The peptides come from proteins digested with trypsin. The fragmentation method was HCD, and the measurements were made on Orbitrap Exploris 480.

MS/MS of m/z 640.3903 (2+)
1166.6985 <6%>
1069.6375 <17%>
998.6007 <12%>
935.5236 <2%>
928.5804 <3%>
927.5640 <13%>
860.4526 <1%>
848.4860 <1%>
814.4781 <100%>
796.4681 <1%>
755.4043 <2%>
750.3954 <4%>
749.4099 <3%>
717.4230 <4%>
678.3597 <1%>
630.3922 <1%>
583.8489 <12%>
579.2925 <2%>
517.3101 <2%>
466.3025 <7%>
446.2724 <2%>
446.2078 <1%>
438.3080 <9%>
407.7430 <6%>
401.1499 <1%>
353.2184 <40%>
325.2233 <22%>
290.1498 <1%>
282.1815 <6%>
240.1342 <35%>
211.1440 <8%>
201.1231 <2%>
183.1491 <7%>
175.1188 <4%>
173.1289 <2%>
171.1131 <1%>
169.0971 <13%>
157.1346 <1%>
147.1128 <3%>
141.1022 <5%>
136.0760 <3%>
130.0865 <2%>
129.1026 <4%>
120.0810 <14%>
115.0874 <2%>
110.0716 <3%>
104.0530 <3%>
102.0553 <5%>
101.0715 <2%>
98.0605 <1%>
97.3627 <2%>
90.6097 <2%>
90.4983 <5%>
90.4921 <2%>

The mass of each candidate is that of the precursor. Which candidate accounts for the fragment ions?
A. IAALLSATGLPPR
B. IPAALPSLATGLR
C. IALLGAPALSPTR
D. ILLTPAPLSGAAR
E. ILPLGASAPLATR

B. Matched b and y ions by option: 3 for A, 16 for B, 3 for C, 3 for D and 3 for E.

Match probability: 99%
Annotated peaks: 175.1188 y1, 446.2724 y4, 517.3101 y5, 630.3922 y6, 717.4230 y7, 814.4781 y8, 407.7430 y8^2, 927.5640 y9, 998.6007 y10, 1069.6375 y11, 1166.6985 y12, 583.8489 y12^2, 211.1440 b2, 282.1815 b3, 353.2184 b4, 466.3025 b5, 796.4681 y8-H2O, 183.1491 a2, 325.2233 a4, 438.3080 a5, 141.1022 internal PA-CO, 169.0971 internal PA, 171.1131 internal GL, 173.1289 internal SL-CO, 201.1231 internal SL, 240.1342 internal PAA